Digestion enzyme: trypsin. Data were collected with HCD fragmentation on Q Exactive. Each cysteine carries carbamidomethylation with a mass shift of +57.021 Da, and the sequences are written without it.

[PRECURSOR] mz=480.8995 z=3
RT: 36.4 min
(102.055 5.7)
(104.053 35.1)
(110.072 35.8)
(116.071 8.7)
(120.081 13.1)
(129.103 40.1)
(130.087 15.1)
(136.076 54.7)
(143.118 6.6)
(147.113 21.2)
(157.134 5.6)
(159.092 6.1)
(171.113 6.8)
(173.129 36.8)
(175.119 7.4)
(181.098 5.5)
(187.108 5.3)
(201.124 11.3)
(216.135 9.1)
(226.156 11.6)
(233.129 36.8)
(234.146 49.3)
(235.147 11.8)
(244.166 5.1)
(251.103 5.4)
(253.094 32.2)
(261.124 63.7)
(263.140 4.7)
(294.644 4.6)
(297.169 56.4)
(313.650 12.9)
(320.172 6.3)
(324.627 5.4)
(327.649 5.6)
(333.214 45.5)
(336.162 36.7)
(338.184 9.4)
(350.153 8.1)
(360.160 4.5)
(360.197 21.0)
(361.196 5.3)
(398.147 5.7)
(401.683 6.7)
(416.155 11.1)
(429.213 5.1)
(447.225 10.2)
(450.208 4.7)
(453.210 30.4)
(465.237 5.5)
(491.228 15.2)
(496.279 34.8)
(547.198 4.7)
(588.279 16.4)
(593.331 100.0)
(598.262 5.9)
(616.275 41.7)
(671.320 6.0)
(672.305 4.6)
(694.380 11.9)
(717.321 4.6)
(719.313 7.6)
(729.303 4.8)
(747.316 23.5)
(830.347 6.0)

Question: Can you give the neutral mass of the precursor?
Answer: It comes to 1439.677 Da, via (m/z − 1.00728) × 3.

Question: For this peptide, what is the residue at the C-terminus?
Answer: K (lysine).

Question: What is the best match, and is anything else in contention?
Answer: SLHDYMTPYVSK - secure

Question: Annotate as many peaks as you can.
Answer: [(104.053, "imm. M"), (110.072, "imm. H"), (129.103, "y1-H2O"), (130.087, "y1-NH3"), (136.076, "imm. Y"), (147.113, "y1"), (173.129, "a2"), (187.108, "internal VS"), (201.124, "b2"), (216.135, "y2-H2O"), (233.129, "internal PY-CO"), (234.146, "y2"), (235.147, "internal YV-CO"), (253.094, "internal HD"), (261.124, "internal PY"), (263.140, "internal YV"), (297.169, "y5++"), (320.172, "b3-H2O"), (333.214, "y3"), (338.184, "b3"), (416.155, "internal HDY"), (447.225, "internal PYVS"), (453.210, "b4"), (496.279, "y4"), (547.198, "internal HDYM"), (588.279, "a5"), (593.331, "y5"), (598.262, "b5-H2O"), (616.275, "b5"), (694.380, "y6"), (729.303, "b6-H2O"), (747.316, "b6"), (830.347, "b7-H2O")]

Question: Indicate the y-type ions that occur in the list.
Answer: y1, y2, y3, y4, y5 and y6.

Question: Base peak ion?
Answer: That peak, m/z 593.331, is y5: the last 5 residues (PYVSK), charge 1+.

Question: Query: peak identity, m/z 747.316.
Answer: The signal at m/z 747.316 is annotated b6: the first 6 residues (SLHDYM), charge 1+.

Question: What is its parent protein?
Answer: Berberine bridge enzyme-like 22 (FAD-OXR, Q9SUC6, Arabidopsis thaliana), residues 454 to 465 (shared; other genes: 3).